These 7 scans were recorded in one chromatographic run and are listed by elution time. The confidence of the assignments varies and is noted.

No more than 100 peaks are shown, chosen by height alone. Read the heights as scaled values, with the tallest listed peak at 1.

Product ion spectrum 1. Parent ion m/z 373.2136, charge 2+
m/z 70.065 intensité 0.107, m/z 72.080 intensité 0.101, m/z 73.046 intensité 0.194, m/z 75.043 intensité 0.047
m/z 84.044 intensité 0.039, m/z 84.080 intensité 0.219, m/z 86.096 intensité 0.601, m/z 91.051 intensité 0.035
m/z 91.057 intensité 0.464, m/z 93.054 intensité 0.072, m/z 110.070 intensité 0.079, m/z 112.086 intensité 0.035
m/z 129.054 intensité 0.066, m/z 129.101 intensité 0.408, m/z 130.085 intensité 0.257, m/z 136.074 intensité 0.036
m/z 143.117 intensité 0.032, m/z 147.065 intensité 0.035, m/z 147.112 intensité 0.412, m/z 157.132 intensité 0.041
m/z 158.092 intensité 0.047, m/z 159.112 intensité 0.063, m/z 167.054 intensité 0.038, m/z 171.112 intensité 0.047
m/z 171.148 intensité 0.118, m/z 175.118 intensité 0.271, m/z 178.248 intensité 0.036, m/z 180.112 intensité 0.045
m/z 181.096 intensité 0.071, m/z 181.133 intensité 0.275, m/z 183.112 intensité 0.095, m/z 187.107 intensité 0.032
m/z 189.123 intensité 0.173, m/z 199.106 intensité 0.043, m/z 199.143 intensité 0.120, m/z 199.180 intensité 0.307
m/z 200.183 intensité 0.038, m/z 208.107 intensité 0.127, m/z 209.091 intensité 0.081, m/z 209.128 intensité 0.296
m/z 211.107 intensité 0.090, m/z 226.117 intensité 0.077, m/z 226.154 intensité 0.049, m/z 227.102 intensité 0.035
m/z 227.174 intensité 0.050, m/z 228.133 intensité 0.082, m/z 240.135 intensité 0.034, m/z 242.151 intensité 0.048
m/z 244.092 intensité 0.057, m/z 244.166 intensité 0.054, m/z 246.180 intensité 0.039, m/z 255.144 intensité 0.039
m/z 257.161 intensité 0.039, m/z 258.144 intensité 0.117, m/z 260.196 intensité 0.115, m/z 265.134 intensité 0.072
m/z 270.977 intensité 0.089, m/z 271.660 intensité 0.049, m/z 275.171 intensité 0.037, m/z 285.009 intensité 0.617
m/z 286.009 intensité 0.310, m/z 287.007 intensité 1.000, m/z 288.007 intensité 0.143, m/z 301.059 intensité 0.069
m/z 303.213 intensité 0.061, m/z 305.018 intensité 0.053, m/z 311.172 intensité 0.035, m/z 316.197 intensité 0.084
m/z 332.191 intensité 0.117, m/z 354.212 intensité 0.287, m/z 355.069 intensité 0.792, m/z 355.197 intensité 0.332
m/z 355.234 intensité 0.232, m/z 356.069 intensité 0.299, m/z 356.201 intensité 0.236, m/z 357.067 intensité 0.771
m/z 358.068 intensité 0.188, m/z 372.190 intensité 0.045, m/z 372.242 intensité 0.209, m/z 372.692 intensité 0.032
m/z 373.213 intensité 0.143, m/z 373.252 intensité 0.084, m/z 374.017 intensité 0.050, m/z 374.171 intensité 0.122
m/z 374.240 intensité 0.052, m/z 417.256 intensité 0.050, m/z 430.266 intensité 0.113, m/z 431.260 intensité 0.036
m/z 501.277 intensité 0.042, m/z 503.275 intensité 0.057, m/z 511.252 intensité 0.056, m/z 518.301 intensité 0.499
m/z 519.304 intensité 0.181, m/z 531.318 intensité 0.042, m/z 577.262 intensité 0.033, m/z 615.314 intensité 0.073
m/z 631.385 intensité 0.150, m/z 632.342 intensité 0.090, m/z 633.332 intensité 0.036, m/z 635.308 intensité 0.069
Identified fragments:
- 147.112: y(1) +K
- 275.171: y(2) +Q
- 332.191: y(3) +G
- 431.260: y(4) +V
- 518.301: y(5) +S
- 632.342: y(6) +N
- 228.133: b(2) +LN
- 129.101: y(1)-H2O
- 130.085: y(1)-NH3
- 257.161: y(2)-H2O
- 258.144: y(2)-NH3
- 501.277: y(5)-NH3
- 615.314: y(6)-NH3
- 211.107: b(2)-NH3
- 373.213: precursor 2+
- 72.080: imm. V
- 84.044: imm. Q-NH3
- 84.080: imm. K-NH3
- 86.096: imm. L/I
- 519.304: y(5) isotope
Top candidate: LNSVGQK [90%]

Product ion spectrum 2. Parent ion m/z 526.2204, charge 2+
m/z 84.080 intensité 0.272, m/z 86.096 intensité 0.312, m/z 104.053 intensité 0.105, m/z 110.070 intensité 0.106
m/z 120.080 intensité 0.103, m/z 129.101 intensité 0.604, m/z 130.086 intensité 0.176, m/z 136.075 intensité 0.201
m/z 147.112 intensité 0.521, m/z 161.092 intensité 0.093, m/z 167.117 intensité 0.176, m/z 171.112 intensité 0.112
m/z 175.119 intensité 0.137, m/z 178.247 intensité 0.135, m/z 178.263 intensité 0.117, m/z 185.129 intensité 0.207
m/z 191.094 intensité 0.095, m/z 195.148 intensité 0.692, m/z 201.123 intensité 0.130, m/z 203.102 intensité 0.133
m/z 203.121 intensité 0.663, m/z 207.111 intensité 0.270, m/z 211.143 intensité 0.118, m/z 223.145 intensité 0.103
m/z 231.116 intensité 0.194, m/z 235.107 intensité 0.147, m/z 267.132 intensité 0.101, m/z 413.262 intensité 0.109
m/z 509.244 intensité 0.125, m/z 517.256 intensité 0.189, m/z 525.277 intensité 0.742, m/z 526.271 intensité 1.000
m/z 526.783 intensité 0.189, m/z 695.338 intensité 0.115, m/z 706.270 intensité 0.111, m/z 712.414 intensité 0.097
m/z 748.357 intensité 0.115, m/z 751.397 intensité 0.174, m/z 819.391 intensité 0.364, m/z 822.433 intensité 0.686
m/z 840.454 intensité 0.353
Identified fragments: none
Top candidate: no confident match

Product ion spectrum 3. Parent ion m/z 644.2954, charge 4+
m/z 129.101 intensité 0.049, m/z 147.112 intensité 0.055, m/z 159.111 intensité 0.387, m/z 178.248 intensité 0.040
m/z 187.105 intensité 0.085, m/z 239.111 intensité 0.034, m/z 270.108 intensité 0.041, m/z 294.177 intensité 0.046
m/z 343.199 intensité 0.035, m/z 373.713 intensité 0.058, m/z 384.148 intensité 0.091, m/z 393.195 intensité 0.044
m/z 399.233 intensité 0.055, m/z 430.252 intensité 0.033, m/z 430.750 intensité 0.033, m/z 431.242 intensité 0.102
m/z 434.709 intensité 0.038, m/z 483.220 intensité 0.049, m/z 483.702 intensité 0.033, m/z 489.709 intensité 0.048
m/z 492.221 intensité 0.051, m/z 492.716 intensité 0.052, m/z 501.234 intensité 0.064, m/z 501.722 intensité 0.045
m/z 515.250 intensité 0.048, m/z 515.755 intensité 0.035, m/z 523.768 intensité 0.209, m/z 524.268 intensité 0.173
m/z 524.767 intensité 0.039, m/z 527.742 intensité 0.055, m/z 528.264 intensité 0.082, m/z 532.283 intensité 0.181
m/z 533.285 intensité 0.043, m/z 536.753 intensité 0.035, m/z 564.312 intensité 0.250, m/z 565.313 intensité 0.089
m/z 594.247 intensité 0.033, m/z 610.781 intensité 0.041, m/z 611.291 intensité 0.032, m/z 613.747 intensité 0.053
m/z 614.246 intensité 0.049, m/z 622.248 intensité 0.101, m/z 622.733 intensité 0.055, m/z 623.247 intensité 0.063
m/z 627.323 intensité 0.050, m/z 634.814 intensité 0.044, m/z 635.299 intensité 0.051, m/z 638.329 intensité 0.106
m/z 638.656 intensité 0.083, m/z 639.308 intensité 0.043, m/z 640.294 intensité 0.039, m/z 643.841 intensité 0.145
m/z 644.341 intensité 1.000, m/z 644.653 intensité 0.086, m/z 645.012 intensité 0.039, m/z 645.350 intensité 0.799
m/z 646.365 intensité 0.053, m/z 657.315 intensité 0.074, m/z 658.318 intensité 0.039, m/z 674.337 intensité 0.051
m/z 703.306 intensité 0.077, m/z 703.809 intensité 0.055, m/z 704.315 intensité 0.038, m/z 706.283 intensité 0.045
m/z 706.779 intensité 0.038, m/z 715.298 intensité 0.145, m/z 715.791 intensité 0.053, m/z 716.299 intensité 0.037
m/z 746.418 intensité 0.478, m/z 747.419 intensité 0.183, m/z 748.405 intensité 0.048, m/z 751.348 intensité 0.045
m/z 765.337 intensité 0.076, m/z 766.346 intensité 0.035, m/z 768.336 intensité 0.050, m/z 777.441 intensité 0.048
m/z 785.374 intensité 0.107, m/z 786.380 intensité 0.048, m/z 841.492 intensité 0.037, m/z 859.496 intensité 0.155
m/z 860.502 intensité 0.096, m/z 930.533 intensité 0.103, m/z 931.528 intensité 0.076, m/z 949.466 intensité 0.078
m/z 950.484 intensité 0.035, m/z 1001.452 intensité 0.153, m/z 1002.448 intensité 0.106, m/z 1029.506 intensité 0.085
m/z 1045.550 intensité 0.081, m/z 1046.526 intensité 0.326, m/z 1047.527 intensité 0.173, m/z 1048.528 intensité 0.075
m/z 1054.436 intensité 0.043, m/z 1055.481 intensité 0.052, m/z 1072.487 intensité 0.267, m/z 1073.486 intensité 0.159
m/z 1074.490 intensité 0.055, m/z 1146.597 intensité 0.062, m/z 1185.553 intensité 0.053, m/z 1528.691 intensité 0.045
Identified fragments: none
Top candidate: no reliable match
Part of the spectrum fits: KGNVEEQTDALTITHFK (3+, m/z 644.33): y(1) 147.112, b(4) 399.233, y(3) 431.242, y(6) 746.418, b(7) 785.374, b(9) 1001.452, b(10) 1072.487

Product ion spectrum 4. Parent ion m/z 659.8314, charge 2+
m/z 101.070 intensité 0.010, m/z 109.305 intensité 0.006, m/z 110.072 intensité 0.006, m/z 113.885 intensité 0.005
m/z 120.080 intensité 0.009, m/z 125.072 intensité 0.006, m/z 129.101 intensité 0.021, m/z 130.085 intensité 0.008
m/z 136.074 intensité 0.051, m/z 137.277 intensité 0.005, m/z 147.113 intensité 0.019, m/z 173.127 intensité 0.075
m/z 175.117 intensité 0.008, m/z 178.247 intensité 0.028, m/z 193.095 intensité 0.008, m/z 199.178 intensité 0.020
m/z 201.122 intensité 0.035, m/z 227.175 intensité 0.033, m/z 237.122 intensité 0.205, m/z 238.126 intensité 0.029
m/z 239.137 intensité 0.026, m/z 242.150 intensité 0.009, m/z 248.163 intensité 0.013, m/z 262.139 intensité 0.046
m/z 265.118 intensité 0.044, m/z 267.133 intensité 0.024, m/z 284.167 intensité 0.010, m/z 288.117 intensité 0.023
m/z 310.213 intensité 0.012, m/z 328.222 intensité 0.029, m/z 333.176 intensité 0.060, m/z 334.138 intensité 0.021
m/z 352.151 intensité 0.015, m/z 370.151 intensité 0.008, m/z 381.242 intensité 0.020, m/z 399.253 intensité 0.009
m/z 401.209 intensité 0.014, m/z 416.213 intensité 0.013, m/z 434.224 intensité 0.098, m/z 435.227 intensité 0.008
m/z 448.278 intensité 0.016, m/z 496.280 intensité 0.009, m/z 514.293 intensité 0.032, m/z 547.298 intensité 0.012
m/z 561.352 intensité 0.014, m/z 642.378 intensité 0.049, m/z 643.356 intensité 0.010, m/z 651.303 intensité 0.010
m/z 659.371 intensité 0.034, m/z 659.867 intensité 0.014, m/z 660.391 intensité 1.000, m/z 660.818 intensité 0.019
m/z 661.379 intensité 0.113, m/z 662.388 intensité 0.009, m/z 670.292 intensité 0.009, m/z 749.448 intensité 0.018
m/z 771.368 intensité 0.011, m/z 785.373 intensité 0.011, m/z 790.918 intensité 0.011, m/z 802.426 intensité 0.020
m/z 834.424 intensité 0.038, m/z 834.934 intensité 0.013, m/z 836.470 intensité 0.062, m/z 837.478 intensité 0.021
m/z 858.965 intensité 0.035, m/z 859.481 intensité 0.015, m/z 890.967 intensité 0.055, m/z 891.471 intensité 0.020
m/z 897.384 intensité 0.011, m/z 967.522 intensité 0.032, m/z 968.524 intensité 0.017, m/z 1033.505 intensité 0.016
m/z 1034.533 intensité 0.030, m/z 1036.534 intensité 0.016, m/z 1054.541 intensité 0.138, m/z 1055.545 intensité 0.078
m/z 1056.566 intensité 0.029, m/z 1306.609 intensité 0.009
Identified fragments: none
Top candidate: no reliable match

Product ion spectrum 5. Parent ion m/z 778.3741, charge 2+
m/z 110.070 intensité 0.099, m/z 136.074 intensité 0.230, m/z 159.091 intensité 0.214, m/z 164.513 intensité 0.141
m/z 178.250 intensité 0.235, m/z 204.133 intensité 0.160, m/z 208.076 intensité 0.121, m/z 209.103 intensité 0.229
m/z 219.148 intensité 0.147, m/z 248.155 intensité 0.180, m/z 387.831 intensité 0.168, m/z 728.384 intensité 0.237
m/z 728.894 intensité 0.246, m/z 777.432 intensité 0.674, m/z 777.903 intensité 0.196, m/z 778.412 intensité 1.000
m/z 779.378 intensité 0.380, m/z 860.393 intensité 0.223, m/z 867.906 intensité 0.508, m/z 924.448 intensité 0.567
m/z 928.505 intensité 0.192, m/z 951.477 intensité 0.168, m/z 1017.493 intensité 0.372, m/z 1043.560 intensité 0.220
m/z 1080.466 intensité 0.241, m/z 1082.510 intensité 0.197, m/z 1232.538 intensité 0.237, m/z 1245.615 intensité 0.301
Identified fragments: none
Top candidate: no confident match

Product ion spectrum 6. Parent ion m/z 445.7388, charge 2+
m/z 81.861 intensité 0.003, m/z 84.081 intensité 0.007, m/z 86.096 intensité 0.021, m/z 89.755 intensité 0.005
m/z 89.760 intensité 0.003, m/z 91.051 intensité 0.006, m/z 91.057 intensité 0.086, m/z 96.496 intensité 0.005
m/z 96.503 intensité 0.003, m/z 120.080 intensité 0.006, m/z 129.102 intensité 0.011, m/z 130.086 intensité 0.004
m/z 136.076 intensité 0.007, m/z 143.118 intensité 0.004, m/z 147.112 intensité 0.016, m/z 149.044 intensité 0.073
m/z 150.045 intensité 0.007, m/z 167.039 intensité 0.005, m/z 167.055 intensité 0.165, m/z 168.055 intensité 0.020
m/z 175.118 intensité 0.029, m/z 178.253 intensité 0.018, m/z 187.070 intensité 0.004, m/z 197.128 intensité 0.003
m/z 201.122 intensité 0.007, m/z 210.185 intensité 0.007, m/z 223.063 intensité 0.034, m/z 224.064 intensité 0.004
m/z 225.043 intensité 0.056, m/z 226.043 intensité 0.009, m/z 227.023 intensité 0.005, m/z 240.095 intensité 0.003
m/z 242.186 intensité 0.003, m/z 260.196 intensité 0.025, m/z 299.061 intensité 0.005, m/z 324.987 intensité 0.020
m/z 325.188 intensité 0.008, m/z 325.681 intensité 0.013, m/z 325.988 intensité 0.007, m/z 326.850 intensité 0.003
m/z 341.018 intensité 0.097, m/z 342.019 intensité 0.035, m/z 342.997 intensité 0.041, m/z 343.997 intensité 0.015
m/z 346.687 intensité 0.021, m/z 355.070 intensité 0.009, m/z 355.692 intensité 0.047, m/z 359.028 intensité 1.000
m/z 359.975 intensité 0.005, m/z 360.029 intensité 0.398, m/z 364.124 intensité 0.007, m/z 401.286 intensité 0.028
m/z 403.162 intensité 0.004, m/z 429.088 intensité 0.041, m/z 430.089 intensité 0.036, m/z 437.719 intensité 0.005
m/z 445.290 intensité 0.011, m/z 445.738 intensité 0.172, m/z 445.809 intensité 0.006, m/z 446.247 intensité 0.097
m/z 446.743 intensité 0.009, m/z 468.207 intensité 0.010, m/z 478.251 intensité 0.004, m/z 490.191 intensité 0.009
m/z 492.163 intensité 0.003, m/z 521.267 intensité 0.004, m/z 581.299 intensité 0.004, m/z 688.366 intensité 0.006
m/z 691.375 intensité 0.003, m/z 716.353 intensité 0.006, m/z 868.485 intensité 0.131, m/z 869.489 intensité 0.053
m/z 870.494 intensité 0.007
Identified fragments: none
Top candidate: no reliable match

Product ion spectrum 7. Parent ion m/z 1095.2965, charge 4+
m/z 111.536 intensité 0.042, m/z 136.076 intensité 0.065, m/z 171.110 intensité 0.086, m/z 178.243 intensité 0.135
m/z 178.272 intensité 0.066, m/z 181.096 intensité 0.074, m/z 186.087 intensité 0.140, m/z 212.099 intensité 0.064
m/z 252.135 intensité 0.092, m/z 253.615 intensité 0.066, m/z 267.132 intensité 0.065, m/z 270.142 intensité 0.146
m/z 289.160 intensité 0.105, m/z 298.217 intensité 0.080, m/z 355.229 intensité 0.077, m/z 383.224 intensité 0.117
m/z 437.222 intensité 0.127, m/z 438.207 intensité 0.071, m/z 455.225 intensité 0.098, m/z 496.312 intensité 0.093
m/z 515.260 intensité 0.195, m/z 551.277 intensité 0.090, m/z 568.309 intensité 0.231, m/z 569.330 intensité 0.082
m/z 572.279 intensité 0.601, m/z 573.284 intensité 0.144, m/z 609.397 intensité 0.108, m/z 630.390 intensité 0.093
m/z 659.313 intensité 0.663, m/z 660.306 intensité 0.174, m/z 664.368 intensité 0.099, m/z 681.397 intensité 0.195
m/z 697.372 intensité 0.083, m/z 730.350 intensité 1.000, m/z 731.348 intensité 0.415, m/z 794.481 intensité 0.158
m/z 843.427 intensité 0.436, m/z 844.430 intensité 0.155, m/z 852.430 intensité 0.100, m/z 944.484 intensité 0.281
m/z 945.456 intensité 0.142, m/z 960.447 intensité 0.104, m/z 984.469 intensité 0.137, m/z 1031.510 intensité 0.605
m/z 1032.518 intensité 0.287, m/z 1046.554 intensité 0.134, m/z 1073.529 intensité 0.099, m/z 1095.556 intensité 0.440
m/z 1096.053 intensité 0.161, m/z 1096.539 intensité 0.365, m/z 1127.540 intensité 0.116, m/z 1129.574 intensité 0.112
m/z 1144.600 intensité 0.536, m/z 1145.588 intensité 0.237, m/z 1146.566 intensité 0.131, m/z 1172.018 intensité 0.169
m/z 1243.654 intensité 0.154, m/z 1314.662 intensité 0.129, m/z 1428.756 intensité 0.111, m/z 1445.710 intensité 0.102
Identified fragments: none
Top candidate: no reliable match

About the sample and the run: Experimental condition: organism: Saccharomyces cerevisiae. The sample was digested using trypsin. Fragment ions were generated by HCD.